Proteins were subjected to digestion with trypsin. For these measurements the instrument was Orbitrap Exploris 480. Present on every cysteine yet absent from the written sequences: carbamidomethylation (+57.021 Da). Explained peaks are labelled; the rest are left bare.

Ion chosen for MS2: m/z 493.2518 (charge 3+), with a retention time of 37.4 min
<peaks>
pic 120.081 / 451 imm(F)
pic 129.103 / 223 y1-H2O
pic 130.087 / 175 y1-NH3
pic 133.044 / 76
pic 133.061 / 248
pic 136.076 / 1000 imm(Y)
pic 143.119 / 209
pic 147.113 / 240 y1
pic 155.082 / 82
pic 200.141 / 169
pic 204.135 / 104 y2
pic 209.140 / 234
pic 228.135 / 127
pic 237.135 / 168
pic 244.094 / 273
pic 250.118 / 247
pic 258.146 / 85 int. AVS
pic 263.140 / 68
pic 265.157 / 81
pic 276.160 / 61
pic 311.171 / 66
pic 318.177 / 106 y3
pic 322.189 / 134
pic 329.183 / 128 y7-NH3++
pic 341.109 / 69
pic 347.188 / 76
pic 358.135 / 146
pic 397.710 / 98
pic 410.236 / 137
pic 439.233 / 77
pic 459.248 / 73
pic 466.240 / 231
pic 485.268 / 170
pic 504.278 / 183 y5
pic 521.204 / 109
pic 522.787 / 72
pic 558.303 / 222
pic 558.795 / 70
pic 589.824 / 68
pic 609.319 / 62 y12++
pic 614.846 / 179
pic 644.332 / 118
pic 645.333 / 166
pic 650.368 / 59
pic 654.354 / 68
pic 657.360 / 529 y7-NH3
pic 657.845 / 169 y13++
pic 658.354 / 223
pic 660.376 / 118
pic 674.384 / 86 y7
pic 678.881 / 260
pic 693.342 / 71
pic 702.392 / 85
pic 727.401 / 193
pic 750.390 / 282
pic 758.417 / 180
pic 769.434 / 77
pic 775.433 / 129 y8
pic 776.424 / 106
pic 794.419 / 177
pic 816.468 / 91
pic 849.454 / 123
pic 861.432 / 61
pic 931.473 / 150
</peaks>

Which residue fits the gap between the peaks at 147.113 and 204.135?
Spacing 57.022 -> glycine (G), residue mass 57.021.

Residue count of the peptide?
Length: 14 residues.

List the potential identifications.
YPGTHFTAVSVNGK [0.99]

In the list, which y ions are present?
y1, y2, y3, y5, y7, y8, y12 and y13.

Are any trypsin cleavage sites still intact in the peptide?
It has none.

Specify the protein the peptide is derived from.
SspA (sspA, C5H8J4, Aspergillus oryzae), residues 259 to 272.

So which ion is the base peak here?
m/z 136.076 is imm(Y): the immonium ion of tyrosine.